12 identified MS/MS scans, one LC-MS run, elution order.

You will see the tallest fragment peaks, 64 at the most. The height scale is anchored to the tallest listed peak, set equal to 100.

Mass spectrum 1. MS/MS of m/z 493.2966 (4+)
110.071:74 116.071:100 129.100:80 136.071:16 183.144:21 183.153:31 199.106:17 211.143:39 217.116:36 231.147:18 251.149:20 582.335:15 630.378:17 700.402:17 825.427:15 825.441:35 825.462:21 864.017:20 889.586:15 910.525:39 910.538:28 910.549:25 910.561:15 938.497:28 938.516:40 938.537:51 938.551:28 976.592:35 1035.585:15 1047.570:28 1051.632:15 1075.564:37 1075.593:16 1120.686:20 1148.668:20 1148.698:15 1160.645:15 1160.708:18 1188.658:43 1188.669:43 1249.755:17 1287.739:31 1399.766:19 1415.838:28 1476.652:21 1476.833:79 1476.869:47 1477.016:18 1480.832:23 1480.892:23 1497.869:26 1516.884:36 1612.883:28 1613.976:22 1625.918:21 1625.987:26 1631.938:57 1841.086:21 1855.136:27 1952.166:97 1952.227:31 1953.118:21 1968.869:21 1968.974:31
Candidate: KPLPVSRWAQIHLVKTP, probability 0.90
Formula: C93H152N26O21
Calculated mass: 1969.1625 Da
Error: -2.7 ppm
Intensity explained: 24%
Protein match: Lysosomal alpha-mannosidase (MAN2B1, O00754)
Identified fragments:
110.071 74 imm. H
116.071 100 y1
129.100 80 ?
136.071 16 ?
183.144 21 ?
183.153 31 ?
199.106 17 y2-18
211.143 39 ?
217.116 36 y2
231.147 18 ?
251.149 20 ?
582.335 15 b10(2+)
630.378 17 b11-17(2+)
700.402 17 ?
825.427 15 ?
825.441 35 ?
825.462 21 ?
864.017 20 y15-18(2+)
889.586 15 ?
910.525 39 ?
910.538 28 ?
910.549 25 ?
910.561 15 ?
938.497 28 ?
938.516 40 ?
938.537 51 ?
938.551 28 ?
976.592 35 ?
1035.585 15 b9
1047.570 28 ?
1051.632 15 ?
1075.564 37 ?
1075.593 16 ?
1120.686 20 ?
1148.668 20 ?
1148.698 15 ?
1160.645 15 ?
1160.708 18 ?
1188.658 43 ?
1188.669 43 ?
1249.755 17 ?
1287.739 31 ?
1399.766 19 ?
1415.838 28 ?
1476.652 21 ?
1476.833 79 ?
1476.869 47 ?
1477.016 18 ?
1480.832 23 ?
1480.892 23 ?
1497.869 26 ?
1516.884 36 y13-18
1612.883 28 ?
1613.976 22 y14-18
1625.918 21 ?
1625.987 26 b14
1631.938 57 y14
1841.086 21 ?
1855.136 27 b16
1952.166 97 ?
1952.227 31 ?
1953.118 21 ?
1968.869 21 ?
1968.974 31 ?

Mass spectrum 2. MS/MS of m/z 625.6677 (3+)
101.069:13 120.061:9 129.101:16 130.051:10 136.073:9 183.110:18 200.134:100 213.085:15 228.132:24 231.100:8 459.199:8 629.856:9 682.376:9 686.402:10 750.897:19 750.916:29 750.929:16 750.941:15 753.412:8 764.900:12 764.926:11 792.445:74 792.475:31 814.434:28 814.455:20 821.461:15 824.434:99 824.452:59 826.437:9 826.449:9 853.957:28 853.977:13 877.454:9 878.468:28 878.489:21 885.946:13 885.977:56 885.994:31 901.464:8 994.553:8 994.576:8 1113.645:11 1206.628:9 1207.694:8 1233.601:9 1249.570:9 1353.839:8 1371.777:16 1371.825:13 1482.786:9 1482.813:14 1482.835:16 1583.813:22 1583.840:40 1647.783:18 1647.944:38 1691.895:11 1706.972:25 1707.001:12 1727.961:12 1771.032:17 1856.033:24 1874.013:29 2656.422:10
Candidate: NIM[+15.9949]EIQPFRRAAAIQT, probability 0.90
Formula: C81H135N25O24S
Calculated mass: 1873.9833 Da
Error: -1.1 ppm
Intensity explained: 36%
Protein match: Semaphorin-7A (SEMA7A, O75326)
Identified fragments:
101.069 13 imm. Q
120.061 9 y1
129.101 16 ?
130.051 10 ?
136.073 9 ?
183.110 18 ?
200.134 100 a2
213.085 15 ?
228.132 24 b2
231.100 8 y2-17
459.199 8 ?
629.856 9 y11(2+)
682.376 9 ?
686.402 10 y12(2+)
750.897 19 ?
750.916 29 y13(2+)
750.929 16 ?
750.941 15 ?
753.412 8 ?
764.900 12 ?
764.926 11 ?
792.445 74 y14-64(2+)
792.475 31 ?
814.434 28 b14(2+)
814.455 20 ?
821.461 15 ?
824.434 99 y14(2+)
824.452 59 ?
826.437 9 ?
826.449 9 ?
853.957 28 ?
853.977 13 ?
877.454 9 ?
878.468 28 b15(2+)
878.489 21 ?
885.946 13 ?
885.977 56 ?
885.994 31 ?
901.464 8 ?
994.553 8 ?
994.576 8 ?
1113.645 11 y10-17
1206.628 9 ?
1207.694 8 ?
1233.601 9 ?
1249.570 9 ?
1353.839 8 ?
1371.777 16 y12
1371.825 13 ?
1482.786 9 ?
1482.813 14 y13-18
1482.835 16 ?
1583.813 22 ?
1583.840 40 ?
1647.783 18 ?
1647.944 38 ?
1691.895 11 ?
1706.972 25 ?
1707.001 12 ?
1727.961 12 ?
1771.032 17 ?
1856.033 24 ?
1874.013 29 ?
2656.422 10 ?

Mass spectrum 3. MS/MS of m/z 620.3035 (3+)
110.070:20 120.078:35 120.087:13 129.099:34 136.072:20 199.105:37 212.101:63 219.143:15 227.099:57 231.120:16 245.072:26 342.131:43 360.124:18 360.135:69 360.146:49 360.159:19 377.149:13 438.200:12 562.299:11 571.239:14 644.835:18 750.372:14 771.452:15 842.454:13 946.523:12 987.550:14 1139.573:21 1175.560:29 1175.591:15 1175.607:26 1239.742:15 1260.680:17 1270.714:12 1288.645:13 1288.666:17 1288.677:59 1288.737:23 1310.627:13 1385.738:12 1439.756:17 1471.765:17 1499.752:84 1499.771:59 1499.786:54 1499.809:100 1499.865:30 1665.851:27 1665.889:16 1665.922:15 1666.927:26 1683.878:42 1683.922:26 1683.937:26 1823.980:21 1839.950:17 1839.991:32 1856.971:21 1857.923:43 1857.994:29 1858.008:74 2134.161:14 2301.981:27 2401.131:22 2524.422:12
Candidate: FVKHSTVFDNLPNPED, probability 0.90
Formula: C84H123N21O27
Calculated mass: 1857.8897 Da
Error: -0.6 ppm
Intensity explained: 24%
Protein match: Serotransferrin (TF, Q29443)
Identified fragments:
110.070 20 imm. H
120.078 35 imm. F
120.087 13 ?
129.099 34 ?
136.072 20 ?
199.105 37 ?
212.101 63 ?
219.143 15 a2
227.099 57 ?
231.120 16 ?
245.072 26 y2-18
342.131 43 y3-18
360.124 18 ?
360.135 69 y3
360.146 49 ?
360.159 19 ?
377.149 13 FDN internal
438.200 12 PNPE internal
562.299 11 ?
571.239 14 y5
644.835 18 b11(2+)
750.372 14 b13(2+)
771.452 15 ?
842.454 13 ?
946.523 12 b8
987.550 14 ?
1139.573 21 ?
1175.560 29 ?
1175.591 15 b10
1175.607 26 ?
1239.742 15 ?
1260.680 17 a11
1270.714 12 ?
1288.645 13 ?
1288.666 17 b11
1288.677 59 ?
1288.737 23 ?
1310.627 13 ?
1385.738 12 b12
1439.756 17 ?
1471.765 17 a13
1499.752 84 ?
1499.771 59 b13
1499.786 54 ?
1499.809 100 ?
1499.865 30 ?
1665.851 27 ?
1665.889 16 ?
1665.922 15 ?
1666.927 26 ?
1683.878 42 ?
1683.922 26 ?
1683.937 26 ?
1823.980 21 ?
1839.950 17 ?
1839.991 32 ?
1856.971 21 ?
1857.923 43 ?
1857.994 29 ?
1858.008 74 ?
2134.161 14 ?
2301.981 27 ?
2401.131 22 ?
2524.422 12 ?

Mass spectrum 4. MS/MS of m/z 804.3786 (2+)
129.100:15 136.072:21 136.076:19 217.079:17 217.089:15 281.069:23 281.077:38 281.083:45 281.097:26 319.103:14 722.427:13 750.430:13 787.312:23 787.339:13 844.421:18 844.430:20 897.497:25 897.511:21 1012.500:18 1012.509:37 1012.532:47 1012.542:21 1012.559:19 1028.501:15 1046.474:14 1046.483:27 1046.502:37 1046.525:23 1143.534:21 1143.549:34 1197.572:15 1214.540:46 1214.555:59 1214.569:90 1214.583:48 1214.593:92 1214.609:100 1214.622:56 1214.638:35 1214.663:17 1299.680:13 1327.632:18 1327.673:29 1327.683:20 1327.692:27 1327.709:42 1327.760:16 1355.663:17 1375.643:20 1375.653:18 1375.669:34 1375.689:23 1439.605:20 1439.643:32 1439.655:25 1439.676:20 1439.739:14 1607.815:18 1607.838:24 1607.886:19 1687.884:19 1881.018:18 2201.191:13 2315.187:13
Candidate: APPNRTIFDSDLM[+15.9949]D, probability 0.90
Formula: C68H106N18O25S
Calculated mass: 1606.7297 Da
Error: +8.0 ppm
Intensity explained: 18%
Protein match: Protein TMEPAI (PMEPA1, Q969W9)
Identified fragments:
129.100 15 ?
136.072 21 ?
136.076 19 ?
217.079 17 y2-64
217.089 15 ?
281.069 23 ?
281.077 38 ?
281.083 45 y2
281.097 26 ?
319.103 14 ?
722.427 13 a7
750.430 13 b7
787.312 23 ?
787.339 13 ?
844.421 18 ?
844.430 20 ?
897.497 25 b8
897.511 21 ?
1012.500 18 ?
1012.509 37 ?
1012.532 47 b9
1012.542 21 ?
1012.559 19 ?
1028.501 15 ?
1046.474 14 ?
1046.483 27 ?
1046.502 37 ?
1046.525 23 ?
1143.534 21 ?
1143.549 34 ?
1197.572 15 b11-17
1214.540 46 ?
1214.555 59 ?
1214.569 90 ?
1214.583 48 b11
1214.593 92 ?
1214.609 100 ?
1214.622 56 ?
1214.638 35 ?
1214.663 17 ?
1299.680 13 a12
1327.632 18 ?
1327.673 29 b12
1327.683 20 ?
1327.692 27 ?
1327.709 42 ?
1327.760 16 ?
1355.663 17 ?
1375.643 20 ?
1375.653 18 y12-64
1375.669 34 ?
1375.689 23 ?
1439.605 20 ?
1439.643 32 y12
1439.655 25 ?
1439.676 20 ?
1439.739 14 ?
1607.815 18 ?
1607.838 24 ?
1607.886 19 ?
1687.884 19 ?
1881.018 18 ?
2201.191 13 ?
2315.187 13 ?

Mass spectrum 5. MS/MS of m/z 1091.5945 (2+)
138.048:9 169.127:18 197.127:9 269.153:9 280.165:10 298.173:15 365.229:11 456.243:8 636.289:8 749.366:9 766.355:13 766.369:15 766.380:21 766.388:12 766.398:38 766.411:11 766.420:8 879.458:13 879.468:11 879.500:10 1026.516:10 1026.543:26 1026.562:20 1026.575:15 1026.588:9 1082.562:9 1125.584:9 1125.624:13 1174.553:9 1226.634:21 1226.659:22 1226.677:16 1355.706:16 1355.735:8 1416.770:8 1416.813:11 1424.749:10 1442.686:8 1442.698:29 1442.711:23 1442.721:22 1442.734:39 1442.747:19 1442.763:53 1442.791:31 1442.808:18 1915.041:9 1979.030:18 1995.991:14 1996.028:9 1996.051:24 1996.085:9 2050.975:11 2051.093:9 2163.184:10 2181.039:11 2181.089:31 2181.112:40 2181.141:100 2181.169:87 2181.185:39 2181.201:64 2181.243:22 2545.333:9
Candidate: GKPVTTGVSETVFLPREDHL, probability 0.90
Formula: C97H156N26O31
Calculated mass: 2181.1430 Da
Error: +14.4 ppm
Intensity explained: 17%
Protein match: HLA class II histocompatibility antigen, DR alpha chain (HLA-DRA, P01903)
Identified fragments:
138.048 9 ?
169.127 18 ?
197.127 9 ?
269.153 9 y2
280.165 10 ?
298.173 15 ?
365.229 11 b4-17
456.243 8 ?
636.289 8 ?
749.366 9 y6-17
766.355 13 ?
766.369 15 ?
766.380 21 ?
766.388 12 y6
766.398 38 ?
766.411 11 ?
766.420 8 ?
879.458 13 ?
879.468 11 y7
879.500 10 ?
1026.516 10 ?
1026.543 26 y8
1026.562 20 ?
1026.575 15 ?
1026.588 9 ?
1082.562 9 prec-18(2+)
1125.584 9 ?
1125.624 13 y9
1174.553 9 ?
1226.634 21 ?
1226.659 22 y10
1226.677 16 ?
1355.706 16 y11
1355.735 8 ?
1416.770 8 b14
1416.813 11 ?
1424.749 10 y12-18
1442.686 8 ?
1442.698 29 ?
1442.711 23 ?
1442.721 22 y12
1442.734 39 ?
1442.747 19 ?
1442.763 53 ?
1442.791 31 ?
1442.808 18 ?
1915.041 9 ?
1979.030 18 y18-18
1995.991 14 ?
1996.028 9 ?
1996.051 24 ?
1996.085 9 ?
2050.975 11 ?
2051.093 9 b19
2163.184 10 ?
2181.039 11 ?
2181.089 31 ?
2181.112 40 ?
2181.141 100 ?
2181.169 87 ?
2181.185 39 ?
2181.201 64 ?
2181.243 22 ?
2545.333 9 ?

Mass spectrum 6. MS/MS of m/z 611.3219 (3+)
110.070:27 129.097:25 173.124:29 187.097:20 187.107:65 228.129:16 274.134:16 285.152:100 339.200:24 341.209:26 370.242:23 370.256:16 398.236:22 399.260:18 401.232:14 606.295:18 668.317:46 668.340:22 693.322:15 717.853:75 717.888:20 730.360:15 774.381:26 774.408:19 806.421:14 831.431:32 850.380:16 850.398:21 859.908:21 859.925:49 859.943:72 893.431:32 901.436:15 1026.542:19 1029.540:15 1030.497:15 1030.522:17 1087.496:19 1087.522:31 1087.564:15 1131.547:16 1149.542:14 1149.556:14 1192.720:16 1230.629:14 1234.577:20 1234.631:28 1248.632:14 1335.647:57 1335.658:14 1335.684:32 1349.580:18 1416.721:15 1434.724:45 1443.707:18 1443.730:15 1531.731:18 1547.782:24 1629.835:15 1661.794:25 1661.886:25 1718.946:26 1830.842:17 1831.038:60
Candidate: IGNLVTFGHSLSKTCSPA, probability 0.99
Formula: C80H130N22O25S
Calculated mass: 1830.9298 Da
Error: +7.7 ppm
Intensity explained: 49%
Protein match: Lymphocyte antigen 6E (LY6E, Q16553)
Identified fragments:
110.070 27 imm. H
129.097 25 ?
173.124 29 ?
187.097 20 ?
187.107 65 y2
228.129 16 NL internal
274.134 16 y3
285.152 100 b3
339.200 24 ?
341.209 26 ?
370.242 23 a4
370.256 16 ?
398.236 22 b4
399.260 18 ?
401.232 14 ?
606.295 18 y6
668.317 46 y13(2+)
668.340 22 ?
693.322 15 y7
717.853 75 y14(2+)
717.888 20 ?
730.360 15 ?
774.381 26 ?
774.408 19 y15(2+)
806.421 14 y8
831.431 32 y16(2+)
850.380 16 ?
850.398 21 ?
859.908 21 ?
859.925 49 y17(2+)
859.943 72 ?
893.431 32 y9
901.436 15 ?
1026.542 19 b10
1029.540 15 ?
1030.497 15 y10
1030.522 17 ?
1087.496 19 ?
1087.522 31 y11
1087.564 15 ?
1131.547 16 ?
1149.542 14 ?
1149.556 14 ?
1192.720 16 ?
1230.629 14 ?
1234.577 20 y12
1234.631 28 ?
1248.632 14 ?
1335.647 57 y13
1335.658 14 ?
1335.684 32 ?
1349.580 18 ?
1416.721 15 y14-18
1434.724 45 y14
1443.707 18 ?
1443.730 15 ?
1531.731 18 ?
1547.782 24 y15
1629.835 15 ?
1661.794 25 y16
1661.886 25 ?
1718.946 26 ?
1830.842 17 ?
1831.038 60 ?

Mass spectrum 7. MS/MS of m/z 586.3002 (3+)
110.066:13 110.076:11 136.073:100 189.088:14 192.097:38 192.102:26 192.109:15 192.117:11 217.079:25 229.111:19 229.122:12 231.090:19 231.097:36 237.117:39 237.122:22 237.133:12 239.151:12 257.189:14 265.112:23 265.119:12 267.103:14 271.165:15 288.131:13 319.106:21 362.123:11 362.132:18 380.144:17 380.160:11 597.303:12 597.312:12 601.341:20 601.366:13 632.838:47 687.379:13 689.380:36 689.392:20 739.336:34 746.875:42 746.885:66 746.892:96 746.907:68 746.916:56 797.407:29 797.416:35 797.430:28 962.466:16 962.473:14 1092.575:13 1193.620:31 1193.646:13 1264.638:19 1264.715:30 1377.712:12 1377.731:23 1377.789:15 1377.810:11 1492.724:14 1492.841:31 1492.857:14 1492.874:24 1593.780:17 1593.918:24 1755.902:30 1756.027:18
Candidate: YTDLATIYERAGRVE, probability 0.99
Formula: C77H121N21O26
Calculated mass: 1755.8792 Da
Error: -0.2 ppm
Intensity explained: 39%
Identified fragments:
110.066 13 ?
110.076 11 ?
136.073 100 imm. Y
189.088 14 ?
192.097 38 ?
192.102 26 ?
192.109 15 ?
192.117 11 ?
217.079 25 ?
229.111 19 ?
229.122 12 y2-18
231.090 19 ?
231.097 36 ?
237.117 39 ?
237.122 22 a2
237.133 12 ?
239.151 12 ?
257.189 14 ?
265.112 23 ?
265.119 12 b2
267.103 14 ?
271.165 15 ?
288.131 13 ?
319.106 21 ?
362.123 11 ?
362.132 18 b3-18
380.144 17 b3
380.160 11 ?
597.303 12 ?
597.312 12 y10(2+)
601.341 20 ?
601.366 13 ?
632.838 47 y11(2+)
687.379 13 y6
689.380 36 y12(2+)
689.392 20 ?
739.336 34 ?
746.875 42 ?
746.885 66 b13-18(2+)
746.892 96 y13(2+)
746.907 68 ?
746.916 56 ?
797.407 29 ?
797.416 35 y14(2+)
797.430 28 ?
962.466 16 y8-17
962.473 14 ?
1092.575 13 y9
1193.620 31 y10
1193.646 13 ?
1264.638 19 y11
1264.715 30 ?
1377.712 12 ?
1377.731 23 y12
1377.789 15 ?
1377.810 11 ?
1492.724 14 y13
1492.841 31 ?
1492.857 14 ?
1492.874 24 ?
1593.780 17 y14
1593.918 24 ?
1755.902 30 ?
1756.027 18 ?

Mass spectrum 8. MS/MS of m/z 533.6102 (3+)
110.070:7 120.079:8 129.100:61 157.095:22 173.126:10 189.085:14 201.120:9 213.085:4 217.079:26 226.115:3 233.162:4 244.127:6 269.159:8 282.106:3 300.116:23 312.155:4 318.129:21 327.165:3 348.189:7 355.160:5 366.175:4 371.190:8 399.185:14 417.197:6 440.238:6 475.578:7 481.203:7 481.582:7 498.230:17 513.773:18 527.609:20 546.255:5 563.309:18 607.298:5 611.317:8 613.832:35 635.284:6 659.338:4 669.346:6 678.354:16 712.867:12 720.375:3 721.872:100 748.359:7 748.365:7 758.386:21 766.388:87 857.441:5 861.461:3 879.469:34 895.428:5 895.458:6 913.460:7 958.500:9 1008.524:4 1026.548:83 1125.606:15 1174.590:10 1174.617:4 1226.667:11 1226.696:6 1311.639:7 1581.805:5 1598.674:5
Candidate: GVSETVFLPREDHL, probability 0.99
Formula: C71H111N19O23
Calculated mass: 1597.8100 Da
Error: -0.8 ppm
Intensity explained: 81%
Protein match: HLA class II histocompatibility antigen, DR alpha chain (HLA-DRA, P01903)
Identified fragments:
110.070 7 imm. H
120.079 8 imm. F
129.100 61 a2
157.095 22 b2
173.126 10 TV-28 internal
189.085 14 SE-28 internal
201.120 9 TV internal
213.085 4 ?
217.079 26 SE internal
226.115 3 b3-18
233.162 4 ?
244.127 6 b3
269.159 8 y2
282.106 3 ?
300.116 23 SET-18 internal
312.155 4 ?
318.129 21 SET internal
327.165 3 ?
348.189 7 TVF internal
355.160 5 b4-18
366.175 4 y3-18
371.190 8 ?
399.185 14 ?
417.197 6 VSET internal
440.238 6 y7(2+)
475.578 7 ?
481.203 7 ?
481.582 7 y12(3+)
498.230 17 PRED internal
513.773 18 y8(2+)
527.609 20 prec-18(3+)
546.255 5 ?
563.309 18 y9(2+)
607.298 5 ?
611.317 8 ?
613.832 35 y10(2+)
635.284 6 PREDH internal
659.338 4 ?
669.346 6 y5
678.354 16 y11(2+)
712.867 12 y12-18(2+)
720.375 3 ?
721.872 100 y12(2+)
748.359 7 ?
748.365 7 y6-18
758.386 21 ?
766.388 87 y6
857.441 5 ?
861.461 3 y7-18
879.469 34 y7
895.428 5 ?
895.458 6 ?
913.460 7 ?
958.500 9 ?
1008.524 4 y8-18
1026.548 83 y8
1125.606 15 y9
1174.590 10 ?
1174.617 4 ?
1226.667 11 y10
1226.696 6 ?
1311.639 7 ?
1581.805 5 ?
1598.674 5 ?

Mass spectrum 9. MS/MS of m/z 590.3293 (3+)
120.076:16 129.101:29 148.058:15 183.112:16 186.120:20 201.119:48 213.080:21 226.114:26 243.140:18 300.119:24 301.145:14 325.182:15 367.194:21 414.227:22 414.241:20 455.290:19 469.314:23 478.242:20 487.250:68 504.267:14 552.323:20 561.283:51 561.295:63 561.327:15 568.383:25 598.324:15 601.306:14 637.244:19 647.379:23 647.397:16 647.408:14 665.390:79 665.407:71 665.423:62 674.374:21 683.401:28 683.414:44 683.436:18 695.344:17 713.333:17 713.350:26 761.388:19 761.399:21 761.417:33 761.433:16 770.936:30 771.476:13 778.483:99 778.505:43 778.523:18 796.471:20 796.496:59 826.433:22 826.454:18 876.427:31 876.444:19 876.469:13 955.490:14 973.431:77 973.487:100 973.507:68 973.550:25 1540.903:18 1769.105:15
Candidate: EVVNKLIPDSIGKDIE, probability 0.99
Formula: C78H133N19O27
Calculated mass: 1767.9618 Da
Error: +2.4 ppm
Intensity explained: 44%
Protein match: Small ribosomal subunit protein eS1 (RPS3A, P61247)
Identified fragments:
120.076 16 ?
129.101 29 ?
148.058 15 y1
183.112 16 ?
186.120 20 ?
201.119 48 a2
213.080 21 ?
226.114 26 ?
243.140 18 y2-18
300.119 24 PDS internal
301.145 14 ?
325.182 15 ?
367.194 21 ?
414.227 22 ?
414.241 20 IGKD internal
455.290 19 ?
469.314 23 NKLI internal
478.242 20 y9-18(2+)
487.250 68 y9(2+)
504.267 14 y4
552.323 20 b5-18
561.283 51 y5
561.295 63 ?
561.327 15 ?
568.383 25 ?
598.324 15 PDSIGK internal
601.306 14 ?
637.244 19 ?
647.379 23 ?
647.397 16 ?
647.408 14 ?
665.390 79 b6-18
665.407 71 ?
665.423 62 ?
674.374 21 y6
683.401 28 ?
683.414 44 b6
683.436 18 ?
695.344 17 ?
713.333 17 ?
713.350 26 ?
761.388 19 ?
761.399 21 y7
761.417 33 ?
761.433 16 ?
770.936 30 y14(2+)
771.476 13 ?
778.483 99 b7-18
778.505 43 ?
778.523 18 ?
796.471 20 ?
796.496 59 b7
826.433 22 ?
826.454 18 ?
876.427 31 y8
876.444 19 ?
876.469 13 ?
955.490 14 y9-18
973.431 77 ?
973.487 100 y9
973.507 68 ?
973.550 25 ?
1540.903 18 y14
1769.105 15 ?

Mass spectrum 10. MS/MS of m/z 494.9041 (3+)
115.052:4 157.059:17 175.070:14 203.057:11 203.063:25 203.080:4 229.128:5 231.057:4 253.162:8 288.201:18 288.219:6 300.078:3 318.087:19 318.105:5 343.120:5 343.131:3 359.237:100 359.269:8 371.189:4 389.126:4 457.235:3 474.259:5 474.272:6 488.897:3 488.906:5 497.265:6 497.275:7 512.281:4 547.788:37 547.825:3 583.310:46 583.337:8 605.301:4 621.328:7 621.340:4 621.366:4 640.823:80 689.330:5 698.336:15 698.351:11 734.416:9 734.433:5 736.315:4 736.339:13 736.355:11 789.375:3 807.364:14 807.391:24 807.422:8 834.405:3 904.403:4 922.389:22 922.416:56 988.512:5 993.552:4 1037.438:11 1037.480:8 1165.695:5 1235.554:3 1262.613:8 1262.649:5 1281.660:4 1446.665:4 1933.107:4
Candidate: SDDATCRLFDLRA, probability 0.99
Formula: C61H99N19O22S
Calculated mass: 1481.6933 Da
Error: -1.9 ppm
Intensity explained: 52%
Identified fragments:
115.052 4 ?
157.059 17 ?
175.070 14 a2
203.057 11 ?
203.063 25 b2
203.080 4 ?
229.128 5 y2-17
231.057 4 DD internal
253.162 8 ?
288.201 18 ?
288.219 6 ?
300.078 3 b3-18
318.087 19 b3
318.105 5 ?
343.120 5 ?
343.131 3 ?
359.237 100 y3
359.269 8 ?
371.189 4 ?
389.126 4 b4
457.235 3 y4-17
474.259 5 ?
474.272 6 y4
488.897 3 ?
488.906 5 prec-18(3+)
497.265 6 y8(2+)
497.275 7 ?
512.281 4 ?
547.788 37 y9(2+)
547.825 3 ?
583.310 46 y10(2+)
583.337 8 ?
605.301 4 ?
621.328 7 ?
621.340 4 y5
621.366 4 ?
640.823 80 y11(2+)
689.330 5 y12-18(2+)
698.336 15 y12(2+)
698.351 11 ?
734.416 9 y6
734.433 5 ?
736.315 4 ?
736.339 13 ?
736.355 11 ?
789.375 3 ?
807.364 14 ?
807.391 24 ?
807.422 8 ?
834.405 3 ?
904.403 4 ?
922.389 22 ?
922.416 56 ?
988.512 5 ?
993.552 4 ?
1037.438 11 ?
1037.480 8 ?
1165.695 5 ?
1235.554 3 ?
1262.613 8 y11-18
1262.649 5 ?
1281.660 4 ?
1446.665 4 ?
1933.107 4 ?

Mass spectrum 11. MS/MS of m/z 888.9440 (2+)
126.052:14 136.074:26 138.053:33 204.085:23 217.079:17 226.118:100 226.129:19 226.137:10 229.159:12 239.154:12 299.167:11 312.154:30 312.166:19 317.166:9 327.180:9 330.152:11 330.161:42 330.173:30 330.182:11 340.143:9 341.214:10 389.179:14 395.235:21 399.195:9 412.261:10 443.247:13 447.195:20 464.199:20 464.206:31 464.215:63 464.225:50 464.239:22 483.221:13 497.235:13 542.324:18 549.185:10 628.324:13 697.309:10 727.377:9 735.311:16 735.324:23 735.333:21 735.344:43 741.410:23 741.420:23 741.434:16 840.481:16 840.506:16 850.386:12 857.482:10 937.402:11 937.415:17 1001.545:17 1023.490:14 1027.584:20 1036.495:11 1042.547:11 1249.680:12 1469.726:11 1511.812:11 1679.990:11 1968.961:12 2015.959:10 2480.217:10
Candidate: LSELVQAVSDPSSPQYG, probability 0.99
Formula: C77H121N19O29
Calculated mass: 1775.8578 Da
Error: +8.8 ppm
Intensity explained: 32%
Protein match: Tripeptidyl-peptidase 1 (TPP1, O14773)
Identified fragments:
126.052 14 ?
136.074 26 imm. Y
138.053 33 ?
204.085 23 ?
217.079 17 ?
226.118 100 ?
226.129 19 ?
226.137 10 ?
229.159 12 ?
239.154 12 ?
299.167 11 VQA internal
312.154 30 b3-18
312.166 19 ?
317.166 9 ?
327.180 9 ?
330.152 11 ?
330.161 42 b3
330.173 30 ?
330.182 11 ?
340.143 9 ?
341.214 10 LVQ internal
389.179 14 PQY internal
395.235 21 ?
399.195 9 VSDP internal
412.261 10 LVQA internal
443.247 13 b4
447.195 20 y4-17
464.199 20 ?
464.206 31 ?
464.215 63 y4
464.225 50 ?
464.239 22 ?
483.221 13 ?
497.235 13 PSSPQ internal
542.324 18 b5
549.185 10 ?
628.324 13 ?
697.309 10 ?
727.377 9 ?
735.311 16 ?
735.324 23 ?
735.333 21 y7
735.344 43 ?
741.410 23 b7
741.420 23 ?
741.434 16 ?
840.481 16 b8
840.506 16 ?
850.386 12 y8
857.482 10 ?
937.402 11 y9
937.415 17 ?
1001.545 17 ?
1023.490 14 ?
1027.584 20 ?
1036.495 11 y10
1042.547 11 b10
1249.680 12 ?
1469.726 11 ?
1511.812 11 ?
1679.990 11 ?
1968.961 12 ?
2015.959 10 ?
2480.217 10 ?

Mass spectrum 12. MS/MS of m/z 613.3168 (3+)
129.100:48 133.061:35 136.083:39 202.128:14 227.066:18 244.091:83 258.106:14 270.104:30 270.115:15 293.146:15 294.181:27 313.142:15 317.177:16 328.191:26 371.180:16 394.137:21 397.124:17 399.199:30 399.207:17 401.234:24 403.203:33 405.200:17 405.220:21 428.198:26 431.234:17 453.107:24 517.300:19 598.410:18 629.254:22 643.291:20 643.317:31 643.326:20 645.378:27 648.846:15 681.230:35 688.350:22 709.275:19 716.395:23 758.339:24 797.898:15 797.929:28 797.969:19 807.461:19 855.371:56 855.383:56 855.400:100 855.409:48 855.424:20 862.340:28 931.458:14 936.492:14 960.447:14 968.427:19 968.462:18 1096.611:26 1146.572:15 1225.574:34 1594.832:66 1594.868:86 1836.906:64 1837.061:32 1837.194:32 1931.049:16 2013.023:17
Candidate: DQANLTVKLPDGYEFK, probability 0.99
Formula: C83H128N20O27
Calculated mass: 1836.9258 Da
Error: +1.5 ppm
Intensity explained: 30%
Protein match: Galectin-1 (LGALS1, P09382)
Identified fragments:
129.100 48 y1-18
133.061 35 ?
136.083 39 ?
202.128 14 ?
227.066 18 b2-17
244.091 83 b2
258.106 14 ?
270.104 30 PDG internal
270.115 15 ?
293.146 15 ?
294.181 27 y2
313.142 15 y5-18(2+)
317.177 16 ?
328.191 26 ?
371.180 16 ?
394.137 21 ?
397.124 17 ?
399.199 30 ?
399.207 17 ?
401.234 24 ?
403.203 33 ?
405.200 17 ?
405.220 21 y3-18
428.198 26 y7(2+)
431.234 17 ?
453.107 24 ?
517.300 19 ?
598.410 18 ?
629.254 22 ?
643.291 20 ?
643.317 31 b6
643.326 20 ?
645.378 27 ?
648.846 15 y11(2+)
681.230 35 ?
688.350 22 ?
709.275 19 PDGYEF internal
716.395 23 ?
758.339 24 y6
797.898 15 ?
797.929 28 y14(2+)
797.969 19 ?
807.461 19 ?
855.371 56 ?
855.383 56 y7
855.400 100 ?
855.409 48 ?
855.424 20 ?
862.340 28 ?
931.458 14 ?
936.492 14 ?
960.447 14 ?
968.427 19 ?
968.462 18 y8
1096.611 26 y9
1146.572 15 ?
1225.574 34 ?
1594.832 66 y14
1594.868 86 ?
1836.906 64 ?
1837.061 32 ?
1837.194 32 ?
1931.049 16 ?
2013.023 17 ?

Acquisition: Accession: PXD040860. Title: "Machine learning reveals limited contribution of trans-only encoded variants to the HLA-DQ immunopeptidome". Species sampled: Homo sapiens. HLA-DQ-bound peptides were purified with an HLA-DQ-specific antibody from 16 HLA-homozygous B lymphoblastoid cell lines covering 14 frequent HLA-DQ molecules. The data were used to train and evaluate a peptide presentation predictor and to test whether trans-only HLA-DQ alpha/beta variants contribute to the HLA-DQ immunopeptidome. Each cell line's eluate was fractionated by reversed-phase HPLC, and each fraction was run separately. The sample: run type: fraction series; strain: IHW09060; material: HLA-homozygous B lymphoblastoid cells; medium: RPMI with 15% fetal bovine serum and sodium pyruvate; extract: HLA-DQ-bound peptides (SPVL3 antibody affinity eluate); fraction: RP-HPLC fraction 22. No protease digestion was performed before the peptides were measured. The measurements were made on TripleTOF 5600.